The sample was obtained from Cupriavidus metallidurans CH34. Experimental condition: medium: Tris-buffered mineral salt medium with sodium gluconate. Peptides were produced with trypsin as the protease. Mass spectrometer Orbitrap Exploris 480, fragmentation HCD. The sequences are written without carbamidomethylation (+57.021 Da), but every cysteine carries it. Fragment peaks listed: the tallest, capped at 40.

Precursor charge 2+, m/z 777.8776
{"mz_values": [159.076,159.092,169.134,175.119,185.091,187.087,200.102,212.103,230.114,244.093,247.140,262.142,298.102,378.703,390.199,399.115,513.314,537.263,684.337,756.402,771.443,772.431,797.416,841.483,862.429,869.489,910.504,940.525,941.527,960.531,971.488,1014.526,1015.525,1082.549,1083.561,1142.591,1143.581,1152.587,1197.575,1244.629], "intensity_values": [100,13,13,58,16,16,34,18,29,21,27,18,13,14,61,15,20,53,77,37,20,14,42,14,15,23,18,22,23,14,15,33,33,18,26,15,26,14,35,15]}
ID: TGAQDGDIIFFGADK
Estimated confidence: 99%
Cleavages seen: 10 of 14; Source protein: Aspartate--tRNA(Asp/Asn) ligase (aspS, Q1LRG2); Location: 389-403; Protein's organism: Cupriavidus metallidurans; Residues whose order the peaks leave open: T1-G2, G6-D7, G12-A13, D14-K15
Peak labels: 159.076 b2; 200.102 internal AQ; 212.103 b3-H2O; 230.114 b3; 244.093 internal QD; 262.142 y2; 390.199 y4; 537.263 y5; 684.337 y6; 797.416 y7; 910.504 y8; 1082.549 y10; 1197.575 y11
Probable co-eluting peptide: RAELASAGIAFTGAGGEAQLVANR (3+, m/z 777.41): 175.119 y1; 756.402 b8; 771.443 y7; 869.489 b9; 940.525 b10; 1014.526 y10; 1142.591 y12